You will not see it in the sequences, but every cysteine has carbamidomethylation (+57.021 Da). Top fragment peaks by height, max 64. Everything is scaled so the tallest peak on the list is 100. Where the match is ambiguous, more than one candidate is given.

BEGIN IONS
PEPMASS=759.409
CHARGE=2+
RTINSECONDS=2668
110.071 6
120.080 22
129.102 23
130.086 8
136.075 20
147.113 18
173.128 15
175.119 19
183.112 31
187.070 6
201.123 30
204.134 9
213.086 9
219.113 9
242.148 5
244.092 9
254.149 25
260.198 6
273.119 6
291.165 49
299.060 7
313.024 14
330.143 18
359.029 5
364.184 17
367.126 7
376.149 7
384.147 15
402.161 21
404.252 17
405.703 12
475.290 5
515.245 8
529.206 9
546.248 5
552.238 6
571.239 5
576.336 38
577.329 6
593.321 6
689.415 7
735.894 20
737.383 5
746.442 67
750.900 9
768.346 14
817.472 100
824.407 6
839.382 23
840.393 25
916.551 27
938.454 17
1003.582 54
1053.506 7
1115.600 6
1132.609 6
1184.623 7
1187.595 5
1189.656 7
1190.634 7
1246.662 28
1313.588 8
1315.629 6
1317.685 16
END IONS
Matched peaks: 817.472 y9, 746.442 y8, 1003.582 y11, 291.165 y3, 576.336 y6, 183.112 b2-H2O, 201.123 b2, 1246.662 y14, 916.551 y10, 254.149 b3-H2O, 129.102 y1-H2O, 147.113 y1, 404.252 y4, 1317.685 y15, 173.128 a2, 244.092 internal-GGE, 750.900 prec-NH3^2+, 204.134 y2, 515.245 b6, 130.086 y1-NH3, 1189.656 y13, 689.415 y7, 187.070 internal-GE, 1115.600 y12-NH3, 273.119 internal-SAGG, 1132.609 y12, 242.148 internal-AGI, 475.290 y5
Best match: ISAGGESVAGITAISGK
How sure: 99%
PTMs: none
Molecular formula: C64H112N18O24
Bonds covered: 15 of 16
Protein's organism: Homo sapiens

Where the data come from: Source species: Homo sapiens. Fragmentation method: HCD.